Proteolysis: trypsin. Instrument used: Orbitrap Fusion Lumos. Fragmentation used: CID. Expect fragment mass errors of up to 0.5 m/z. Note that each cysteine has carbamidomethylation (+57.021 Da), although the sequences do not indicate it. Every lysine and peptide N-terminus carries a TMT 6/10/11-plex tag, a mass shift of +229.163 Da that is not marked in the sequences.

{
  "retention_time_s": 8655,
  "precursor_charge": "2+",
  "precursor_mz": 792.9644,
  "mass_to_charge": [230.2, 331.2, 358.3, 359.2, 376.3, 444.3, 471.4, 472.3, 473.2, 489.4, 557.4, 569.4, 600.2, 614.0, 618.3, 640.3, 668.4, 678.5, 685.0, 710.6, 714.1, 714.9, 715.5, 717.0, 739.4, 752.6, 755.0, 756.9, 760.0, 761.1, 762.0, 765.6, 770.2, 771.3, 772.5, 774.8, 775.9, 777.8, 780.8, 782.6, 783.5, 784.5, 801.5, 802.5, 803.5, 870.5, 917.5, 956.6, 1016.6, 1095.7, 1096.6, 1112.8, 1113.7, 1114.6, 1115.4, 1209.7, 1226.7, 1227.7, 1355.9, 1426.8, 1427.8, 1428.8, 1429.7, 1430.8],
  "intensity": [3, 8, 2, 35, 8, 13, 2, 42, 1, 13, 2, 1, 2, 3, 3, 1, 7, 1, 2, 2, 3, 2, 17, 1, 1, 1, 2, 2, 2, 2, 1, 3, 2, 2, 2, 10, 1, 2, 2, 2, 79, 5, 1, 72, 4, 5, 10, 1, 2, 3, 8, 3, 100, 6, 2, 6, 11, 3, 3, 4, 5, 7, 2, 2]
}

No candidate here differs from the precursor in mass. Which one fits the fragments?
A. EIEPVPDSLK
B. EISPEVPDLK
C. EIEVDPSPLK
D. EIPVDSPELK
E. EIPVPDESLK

D fits best.

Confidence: high
Annotated peaks: y1 = 376.3, y2 = 489.4, y3 = 618.3, y4 = 715.5, y5 = 802.5, y6 = 917.5, y7 = 1016.6, y8 = 1113.7, y9 = 1226.7, y9^2 = 614.0, b1 = 359.2, b2 = 472.3, b4 = 668.4, b5 = 783.5, b6 = 870.5, b8 = 1096.6, y1-H2O = 358.3, y2-H2O = 471.4, y8-H2O = 1095.7, a1 = 331.2, a2 = 444.3, b2 iso1 = 473.2, y5 iso1 = 803.5, y8 iso1 = 1114.6, y9 iso1 = 1227.7